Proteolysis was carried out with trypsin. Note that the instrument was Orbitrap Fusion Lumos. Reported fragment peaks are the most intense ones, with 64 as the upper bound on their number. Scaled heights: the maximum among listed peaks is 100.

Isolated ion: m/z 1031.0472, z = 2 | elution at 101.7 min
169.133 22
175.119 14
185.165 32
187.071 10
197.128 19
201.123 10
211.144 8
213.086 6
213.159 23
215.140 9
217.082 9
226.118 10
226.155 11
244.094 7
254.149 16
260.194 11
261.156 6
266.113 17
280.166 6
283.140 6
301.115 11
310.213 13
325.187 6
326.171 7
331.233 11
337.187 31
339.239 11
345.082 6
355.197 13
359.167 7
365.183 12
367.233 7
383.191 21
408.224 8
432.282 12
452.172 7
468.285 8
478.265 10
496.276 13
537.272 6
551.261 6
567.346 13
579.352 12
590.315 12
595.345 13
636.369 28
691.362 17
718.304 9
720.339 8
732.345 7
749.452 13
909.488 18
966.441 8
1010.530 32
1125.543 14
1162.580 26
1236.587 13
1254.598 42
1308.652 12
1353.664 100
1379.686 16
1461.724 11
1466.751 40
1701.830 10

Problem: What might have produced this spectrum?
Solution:
  IVEGPVIVEDTC(cam)LGFTALK - 99%

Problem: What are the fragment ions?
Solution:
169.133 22 int(PV-CO)
175.119 14 ?
185.165 32 a(2)
187.071 10 int(EG)
197.128 19 int(PV)
201.123 10 ?
211.144 8 ?
213.086 6 ?
213.159 23 b(2)
215.140 9 ?
217.082 9 int(DT)
226.118 10 ?
226.155 11 ?
244.094 7 ?
254.149 16 int(GPV)
260.194 11 y(2)
261.156 6 ?
266.113 17 ?
280.166 6 ?
283.140 6 ?
301.115 11 ?
310.213 13 int(PVI)
325.187 6 ?
326.171 7 ?
331.233 11 y(3)
337.187 31 ?
339.239 11 ?
345.082 6 ?
355.197 13 ?
359.167 7 ?
365.183 12 ?
367.233 7 int(GPVI)
383.191 21 int(VEGP)
408.224 8 ?
432.282 12 y(4)
452.172 7 ?
468.285 8 ?
478.265 10 b(5)-H2O
496.276 13 b(5)
537.272 6 ?
551.261 6 ?
567.346 13 a(6)
579.352 12 y(5)
590.315 12 ?
595.345 13 b(6)
636.369 28 y(6)
691.362 17 ?
718.304 9 ?
720.339 8 ?
732.345 7 ?
749.452 13 y(7)
909.488 18 y(8)
966.441 8 ?
1010.530 32 y(9)
1125.543 14 y(10)
1162.580 26 ?
1236.587 13 y(11)-H2O
1254.598 42 y(11)
1308.652 12 ?
1353.664 100 y(12)
1379.686 16 ?
1461.724 11 ?
1466.751 40 y(13)
1701.830 10 ?

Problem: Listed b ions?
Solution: b2, b5 and b6.

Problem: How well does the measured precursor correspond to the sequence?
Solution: We calculate m/z 1031.0505, so the error is -3.2 ppm.

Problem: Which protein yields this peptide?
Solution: XTP/dITP diphosphatase (g.17847, A0A1B6GCZ2, Cuerna arida), residues 58 to 76.

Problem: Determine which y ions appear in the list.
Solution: y2, y3, y4, y5, y6, y7, y8, y9, y10, y11, y12 and y13.